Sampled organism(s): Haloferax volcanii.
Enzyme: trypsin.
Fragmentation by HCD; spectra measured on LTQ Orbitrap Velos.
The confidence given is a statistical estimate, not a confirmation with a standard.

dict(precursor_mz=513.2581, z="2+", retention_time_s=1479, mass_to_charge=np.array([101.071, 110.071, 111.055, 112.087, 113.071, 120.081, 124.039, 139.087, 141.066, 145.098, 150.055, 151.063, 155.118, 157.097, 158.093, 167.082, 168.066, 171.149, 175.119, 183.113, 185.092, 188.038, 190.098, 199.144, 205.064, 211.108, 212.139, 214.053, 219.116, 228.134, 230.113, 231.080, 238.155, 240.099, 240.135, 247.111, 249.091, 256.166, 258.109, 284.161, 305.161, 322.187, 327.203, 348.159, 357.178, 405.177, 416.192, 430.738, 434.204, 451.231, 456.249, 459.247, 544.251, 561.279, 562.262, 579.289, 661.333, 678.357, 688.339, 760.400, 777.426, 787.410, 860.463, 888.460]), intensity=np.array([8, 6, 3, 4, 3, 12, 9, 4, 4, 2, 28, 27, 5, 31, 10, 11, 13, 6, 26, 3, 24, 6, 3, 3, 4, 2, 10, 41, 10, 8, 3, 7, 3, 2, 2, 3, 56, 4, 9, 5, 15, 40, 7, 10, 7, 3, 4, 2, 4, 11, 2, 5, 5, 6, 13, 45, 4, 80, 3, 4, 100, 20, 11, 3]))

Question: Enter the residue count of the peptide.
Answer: 8 residues long.

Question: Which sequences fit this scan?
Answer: TM[+15.9949]VVQEFR
Reliability: confident, 99%

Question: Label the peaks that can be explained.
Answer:
* 175.12 = y1
* 322.19 = y2
* 451.23 = y3
* 579.29 = y4
* 678.36 = y5
* 777.43 = y6
* 249.09 = b2
* 348.16 = b3
* 158.09 = y1-NH3
* 305.16 = y2-NH3
* 434.20 = y3-NH3
* 561.28 = y4-H2O
* 562.26 = y4-NH3
* 661.33 = y5-NH3
* 760.40 = y6-NH3
* 860.46 = y7-CH4SO
* 185.09 = b2-CH4SO
* 231.08 = b2-H2O
* 284.16 = b3-CH4SO
* 171.15 = VV-CO internal
* 199.14 = VV internal
* 219.12 = M[+15.9949]V-CO internal
* 228.13 = VQ internal
* 230.11 = QE-CO internal
* 240.10 = QE-H2O internal
* 247.11 = M[+15.9949]V internal
* 258.11 = QE internal
* 327.20 = VVQ internal
* 357.18 = VQE internal
* 405.18 = QEF internal
* 456.25 = VVQE internal
* 101.07 = immonium Q
* 112.09 = immonium R-NH3
* 120.08 = immonium F

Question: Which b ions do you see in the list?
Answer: b2 and b3.

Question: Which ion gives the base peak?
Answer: The peak at m/z 777.426 is assigned to y6, which represents the last 6 residues (VVQEFR), charge 1+.

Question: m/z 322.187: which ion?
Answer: The ion at m/z 322.187 is y2, corresponding to the last 2 residues (FR), charge 1+.